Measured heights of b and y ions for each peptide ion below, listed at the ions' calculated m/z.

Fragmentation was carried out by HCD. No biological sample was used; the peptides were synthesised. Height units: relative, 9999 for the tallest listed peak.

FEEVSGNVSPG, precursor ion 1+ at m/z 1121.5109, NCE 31
173.092,3100 <y2>
260.124,1899 <y3>
277.118,5600 <b2>
406.161,9999 <b3>
505.229,2800 <b4>
592.261,1400 <b5>
763.326,1999 <b7>
862.394,3999 <b8>
949.426,1200 <b9>

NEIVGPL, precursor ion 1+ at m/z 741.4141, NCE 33
229.155,5497 <y2>
244.093,9999 <b2>
286.176,2700 <y3>
357.177,9999 <b3>
385.245,900 <y4>
456.245,700 <b4>
498.329,200 <y5>
513.267,300 <b5>

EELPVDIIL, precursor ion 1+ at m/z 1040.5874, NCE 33
245.186,1875 <y2>
259.092,9999 <b2>
372.177,6874 <b3>
469.229,1250 <b4>
568.298,1250 <b5>
669.418,1875 <y6>
683.325,9999 <b6>
796.409,4375 <b7>
909.493,1250 <b8>

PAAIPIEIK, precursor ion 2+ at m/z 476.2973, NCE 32
147.113,1400 <y1>
169.097,4099 <b2>
240.134,7499 <b3>
260.197,2199 <y2>
300.192,200 <y5²⁺>
353.218,1800 <b4>
389.239,1100 <y3>
450.271,400 <b5>
502.324,300 <y4>
563.355,300 <b6>
599.376,9999 <y5>
692.398,700 <b7>
712.460,1200 <y6>
783.497,3999 <y7>
854.535,3999 <y8>

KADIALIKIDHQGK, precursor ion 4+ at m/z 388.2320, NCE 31
147.113,1851 <y1>
200.139,555 <b2>
204.134,3334 <y2>
235.130,1111 <y4²⁺>
292.643,370 <y5²⁺>
313.519,741 <y8³⁺>
315.166,5926 <b3>
332.193,3887 <y3>
349.185,1667 <y6²⁺>
351.213,741 <y9³⁺>
374.893,185 <y10³⁺>
406.912,555 <b11³⁺>
412.587,370 <y11³⁺>
413.233,9999 <y7²⁺>
428.250,4814 <b4>
469.252,4443 <y4>
469.775,5000 <y8²⁺>
474.609,185 <y13³⁺>
499.287,4258 <b5>
526.317,2963 <y9²⁺>
541.334,370 <b10²⁺>
561.835,4814 <y10²⁺>
584.279,4258 <y5>
609.864,370 <b11²⁺>
612.372,2036 <b6>
618.377,926 <y11²⁺>
675.891,926 <y12²⁺>
697.363,7219 <y6>
725.456,370 <b7>
825.458,3702 <y7>
938.542,926 <y8>

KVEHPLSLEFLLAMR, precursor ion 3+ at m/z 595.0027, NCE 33
175.119,2500 <y1>
245.644,200 <y4²⁺>
296.166,200 <b5²⁺>
306.159,1100 <y2>
352.708,700 <b6²⁺>
357.213,200 <b3>
377.197,5497 <y3>
396.224,2400 <b7²⁺>
452.766,900 <b8²⁺>
490.281,9999 <y4>
494.272,5400 <b4>
517.287,3100 <b9²⁺>
540.299,600 <y9²⁺>
590.822,1500 <b10²⁺>
591.325,1300 <b5>
603.365,6601 <y5>
647.364,700 <b11²⁺>
704.409,1000 <b6>
713.897,200 <y12²⁺>
750.433,7299 <y6>
791.441,1400 <b7>
879.476,4799 <y7>
904.525,800 <b8>
992.560,1600 <y8>
1033.568,2400 <b9>
1079.592,3798 <y9>
1180.636,1000 <b10>
1192.676,200 <y10>
1289.729,600 <y11>

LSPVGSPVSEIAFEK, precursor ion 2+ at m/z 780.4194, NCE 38
147.113,2600 <y1>
201.123,1300 <b2>
276.155,2300 <y2>
298.176,400 <b3>
412.213,100 <y7²⁺>
423.224,4499 <y3>
454.266,400 <b5>
494.261,7597 <y4>
510.274,1100 <y9²⁺>
541.298,100 <b6>
607.345,3999 <y5>
680.361,400 <y13²⁺>
736.388,1700 <y6>
823.420,5497 <y7>
922.488,1300 <y8>
1019.541,9999 <y9>
1106.573,1600 <y10>
1163.594,7797 <y11>
1262.663,1899 <y12>
1359.715,600 <y13>

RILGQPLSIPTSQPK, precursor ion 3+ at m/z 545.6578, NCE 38
147.113,600 <y1>
244.166,2400 <y2>
270.192,200 <b2>
284.682,600 <b5²⁺>
329.182,1700 <y6²⁺>
333.208,400 <b6²⁺>
372.224,200 <y3>
383.277,800 <b3>
433.266,200 <b8²⁺>
440.298,1200 <b4>
459.256,900 <y4>
560.304,1100 <y5>
568.357,9999 <b5>
657.357,5000 <y6>
770.441,300 <y7>
778.493,300 <b7>
857.473,800 <y8>
865.525,900 <b8>
978.609,100 <b9>

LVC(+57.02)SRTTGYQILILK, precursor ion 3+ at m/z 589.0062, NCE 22
147.113,300 <y1>
213.160,1899 <b2>
260.197,400 <y2>
373.190,300 <b3>
486.365,200 <y4>
519.755,100 <b9²⁺>
583.785,300 <b10²⁺>
599.449,300 <y5>
640.327,200 <b11²⁺>
696.914,1000 <y12²⁺>
727.508,200 <y6>
776.929,9999 <y13²⁺>
826.464,1000 <y14²⁺>

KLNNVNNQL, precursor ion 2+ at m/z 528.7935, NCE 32
132.102,3401 <y1>
235.640,200 <b4²⁺>
242.186,1700 <b2>
260.160,1500 <y2>
285.174,1500 <b5²⁺>
342.195,700 <b6²⁺>
356.229,2300 <b3>
374.203,300 <y3>
399.217,4899 <b7²⁺>
463.246,2199 <b8²⁺>
470.272,7201 <b4>
488.246,300 <y4>
569.341,9999 <b5>
683.383,7402 <b6>
797.426,4899 <b7>
925.485,1999 <b8>

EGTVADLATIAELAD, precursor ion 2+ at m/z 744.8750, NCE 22
134.045,1596 <y1>
205.082,7023 <y2>
318.166,2659 <y3>
447.209,1276 <y4>
518.246,3085 <y5>
573.251,1702 <b6>
631.330,1809 <y6>
686.336,1702 <b7>
732.377,2021 <y7>
757.373,2766 <b8>
858.420,1596 <b9>
971.504,1489 <b10>
1042.542,2021 <b11>
1171.584,9999 <b12>
1284.668,1383 <b13>